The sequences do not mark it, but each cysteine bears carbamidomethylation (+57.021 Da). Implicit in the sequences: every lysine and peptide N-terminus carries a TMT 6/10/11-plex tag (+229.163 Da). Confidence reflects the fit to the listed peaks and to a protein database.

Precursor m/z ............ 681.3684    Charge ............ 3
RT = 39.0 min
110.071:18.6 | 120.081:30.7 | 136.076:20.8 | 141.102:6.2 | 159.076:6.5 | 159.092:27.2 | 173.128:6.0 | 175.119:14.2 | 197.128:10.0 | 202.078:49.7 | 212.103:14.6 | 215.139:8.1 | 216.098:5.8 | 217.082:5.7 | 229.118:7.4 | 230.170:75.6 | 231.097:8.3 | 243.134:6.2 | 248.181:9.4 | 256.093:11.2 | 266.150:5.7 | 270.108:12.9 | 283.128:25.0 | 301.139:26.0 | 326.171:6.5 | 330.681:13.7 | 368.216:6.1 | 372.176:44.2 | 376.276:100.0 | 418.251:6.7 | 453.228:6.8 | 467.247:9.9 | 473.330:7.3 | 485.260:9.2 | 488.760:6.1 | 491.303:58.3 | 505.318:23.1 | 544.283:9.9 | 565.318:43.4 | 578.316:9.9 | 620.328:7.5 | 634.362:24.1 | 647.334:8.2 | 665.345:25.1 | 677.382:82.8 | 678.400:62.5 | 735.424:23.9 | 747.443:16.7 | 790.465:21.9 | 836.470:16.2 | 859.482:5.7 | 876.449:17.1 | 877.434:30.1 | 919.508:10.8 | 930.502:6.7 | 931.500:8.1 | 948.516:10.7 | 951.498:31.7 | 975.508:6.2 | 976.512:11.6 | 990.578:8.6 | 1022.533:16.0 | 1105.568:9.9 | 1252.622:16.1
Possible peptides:
* STFIGTDATEIWDK - near certain
Modifications: only the fixed ones
Explained intensity: 55%
Bonds covered: 12 of 13
Termini: one end was not made by the enzyme
Stretches of unproven order: S1-T2
Identified fragments:
y1	376.276
y2	491.303
y3	677.382
y4	790.465
y5	919.508
b2	418.251
b3	565.318
b4	678.400
b5	735.424
b6	836.470
b7	951.498
b8	1022.533
b10	1252.622
y3-NH3 2+	330.681
b9-H2O	1105.568
int(GT)	159.076
int(EI-CO)	215.139
int(TD)	217.082
int(TE)	231.097
int(EI)	243.134
imm(F)	120.081
imm(W)	159.092
cleaved tag	230.170

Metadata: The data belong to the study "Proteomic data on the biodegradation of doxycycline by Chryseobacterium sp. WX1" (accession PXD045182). Sample species: Chryseobacterium sp. P567. Proteins were cut into peptides with trypsin. The instrument in this experiment was Orbitrap Exploris 480; ions were fragmented by HCD.